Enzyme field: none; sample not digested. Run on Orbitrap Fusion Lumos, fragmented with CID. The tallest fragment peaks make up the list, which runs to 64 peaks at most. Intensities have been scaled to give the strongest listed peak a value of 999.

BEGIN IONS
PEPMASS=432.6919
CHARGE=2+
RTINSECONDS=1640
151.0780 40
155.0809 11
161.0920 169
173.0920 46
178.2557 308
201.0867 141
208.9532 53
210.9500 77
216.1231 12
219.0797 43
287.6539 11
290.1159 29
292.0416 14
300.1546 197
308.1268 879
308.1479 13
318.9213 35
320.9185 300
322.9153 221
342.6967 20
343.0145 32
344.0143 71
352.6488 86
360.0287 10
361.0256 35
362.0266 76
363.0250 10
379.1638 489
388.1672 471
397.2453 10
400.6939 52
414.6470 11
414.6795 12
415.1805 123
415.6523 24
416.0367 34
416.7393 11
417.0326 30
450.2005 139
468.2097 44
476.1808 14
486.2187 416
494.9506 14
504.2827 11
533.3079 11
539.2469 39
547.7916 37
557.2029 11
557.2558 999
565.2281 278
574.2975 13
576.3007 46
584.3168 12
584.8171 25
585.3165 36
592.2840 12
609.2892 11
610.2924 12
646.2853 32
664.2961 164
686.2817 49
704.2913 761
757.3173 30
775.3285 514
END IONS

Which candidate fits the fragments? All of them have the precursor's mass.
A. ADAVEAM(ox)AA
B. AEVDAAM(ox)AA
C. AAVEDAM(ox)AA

Answer: B
Matched b and y ions: 7 for A, 13 for B and 7 for C.

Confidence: 0.99
Marked peaks:
161.0920	y2
173.0920	a2
201.0867	b2
219.0797	int(AM(ox))
290.1159	y3-H2O
300.1546	b3
308.1268	y3
379.1638	y4
400.6939	prec-CH4SO 2+
415.1805	b4
450.2005	y5
468.2097	b5-H2O
486.2187	b5
539.2469	b6-H2O
557.2558	b6
565.2281	y6
646.2853	y7-H2O
664.2961	y7
686.2817	b7-H2O
704.2913	b7
757.3173	b8-H2O
775.3285	b8